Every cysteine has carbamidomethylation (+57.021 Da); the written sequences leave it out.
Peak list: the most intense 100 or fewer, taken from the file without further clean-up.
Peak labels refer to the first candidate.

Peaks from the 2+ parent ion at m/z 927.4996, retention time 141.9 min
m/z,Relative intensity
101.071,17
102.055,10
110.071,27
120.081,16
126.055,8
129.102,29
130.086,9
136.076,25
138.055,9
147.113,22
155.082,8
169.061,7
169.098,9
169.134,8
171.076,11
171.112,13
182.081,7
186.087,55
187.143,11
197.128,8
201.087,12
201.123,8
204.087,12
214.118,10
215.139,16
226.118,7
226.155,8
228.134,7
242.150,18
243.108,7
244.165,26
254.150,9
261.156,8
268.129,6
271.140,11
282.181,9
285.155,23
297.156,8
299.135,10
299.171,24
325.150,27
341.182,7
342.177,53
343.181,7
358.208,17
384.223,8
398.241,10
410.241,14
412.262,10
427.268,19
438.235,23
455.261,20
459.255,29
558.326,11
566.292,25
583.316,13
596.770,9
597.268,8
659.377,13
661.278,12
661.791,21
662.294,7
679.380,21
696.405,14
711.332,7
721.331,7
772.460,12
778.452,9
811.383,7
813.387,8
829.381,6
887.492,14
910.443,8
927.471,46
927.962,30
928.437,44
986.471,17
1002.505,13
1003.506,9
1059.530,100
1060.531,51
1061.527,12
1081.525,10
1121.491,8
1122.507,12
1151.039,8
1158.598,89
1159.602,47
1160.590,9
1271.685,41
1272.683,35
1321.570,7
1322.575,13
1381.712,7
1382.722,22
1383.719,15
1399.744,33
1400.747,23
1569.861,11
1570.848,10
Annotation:
m/z 101.071: immonium Q
m/z 102.055: immonium E
m/z 120.081: immonium F
m/z 129.102: y1-H2O
m/z 130.086: y1-NH3
m/z 147.113: y1
m/z 214.118: b3
m/z 242.150: internal-ALG
m/z 285.155: b4
m/z 299.171: internal-LGQ
m/z 398.241: b5
m/z 427.268: a6
m/z 455.261: b6
m/z 566.292: b7-NH3
m/z 583.316: b7
m/z 679.380: b8-NH3
m/z 696.405: b8
m/z 1158.598: y10
m/z 1159.602: y10 iso1
m/z 1271.685: y11
m/z 1272.683: y11 iso1
m/z 1382.722: y12-NH3
m/z 1383.719: y12-NH3 iso1
m/z 1399.744: y12
m/z 1400.747: y12 iso1
m/z 1569.861: y14
Best match: AAAALGQLFEGM[+15.9949]KAFKGK - fairly high
Molecular formula: C84H136N22O23S | Explained intensity: 35% | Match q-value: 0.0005 | Protein: Isoform B of Branched-chain-amino-acid aminotransferase, mitochondrial (BCAT2, O15382-2) | Position in protein: 2-19 | Organism: Homo sapiens | Precursor neutral mass: 1852.985 Da | Order not shown by the fragments: F9-G17

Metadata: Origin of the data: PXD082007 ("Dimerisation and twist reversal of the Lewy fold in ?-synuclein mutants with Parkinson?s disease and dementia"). The material is from Homo sapiens. Sample conditions: material: brain; extract: sarkosyl-insoluble fraction; method: label-free LC-MS/MS, Q Exactive Plus. The digest was prepared with trypsin. The fragmentation method was HCD.